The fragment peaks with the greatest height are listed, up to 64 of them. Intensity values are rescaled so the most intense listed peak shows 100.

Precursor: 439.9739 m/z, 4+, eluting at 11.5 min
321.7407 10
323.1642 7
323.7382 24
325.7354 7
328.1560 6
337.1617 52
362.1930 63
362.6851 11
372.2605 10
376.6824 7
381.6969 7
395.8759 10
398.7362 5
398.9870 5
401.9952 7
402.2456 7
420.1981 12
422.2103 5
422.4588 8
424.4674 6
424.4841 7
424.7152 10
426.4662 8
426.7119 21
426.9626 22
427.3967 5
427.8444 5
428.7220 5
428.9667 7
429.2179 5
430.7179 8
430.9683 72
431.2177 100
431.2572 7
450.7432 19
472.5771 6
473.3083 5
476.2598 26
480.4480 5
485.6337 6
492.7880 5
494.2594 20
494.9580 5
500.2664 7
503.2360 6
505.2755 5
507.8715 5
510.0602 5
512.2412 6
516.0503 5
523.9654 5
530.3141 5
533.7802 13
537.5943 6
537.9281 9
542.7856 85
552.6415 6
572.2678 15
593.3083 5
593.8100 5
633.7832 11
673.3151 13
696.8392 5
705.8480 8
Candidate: KAEDGATPSPSNETPKK (90%)
Molecular formula: C73H121N21O29
Monoisotopic mass: 1755.8639 Da
Matched intensity: 43%
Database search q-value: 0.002
Source protein: Myristoylated alanine-rich C-kinase substrate (MARCKS, P29966)
Protein positions: 137-153
Neutral mass: 1755.866 Da
Order not shown by the fragments: K1-A6, P10-E13, P15-K16
Interpreted peaks: b7-H2O++ (328.1560) | b7++ (337.1617) | y10+++ (362.1930) | y3 (372.2605) | b8-H2O++ (376.6824) | y11+++ (395.8759) | b9-H2O++ (420.1981) | y8++ (450.7432) | y4 (473.3083) | y9++ (494.2594) | b11-H2O++ (512.2412) | y10-H2O++ (533.7802) | b16+++ (537.5943) | b16+++ isotope (537.9281) | y10++ (542.7856) | b6 (572.2678) | y11++ (593.3083) | y11++ isotope (593.8100) | b13-H2O++ (633.7832) | b7 (673.3151) | y14-H2O++ (705.8480)

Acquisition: The material is from Homo sapiens. Sample details: material: CUSA fluid from tumor core; clinical group: newly diagnosed glioblastoma; extract: <10 kDa filtrate, intact peptides (FASP); pooling: pooled across patients. No protease was used to prepare these peptides. Instrument for these spectra: LTQ Orbitrap Elite.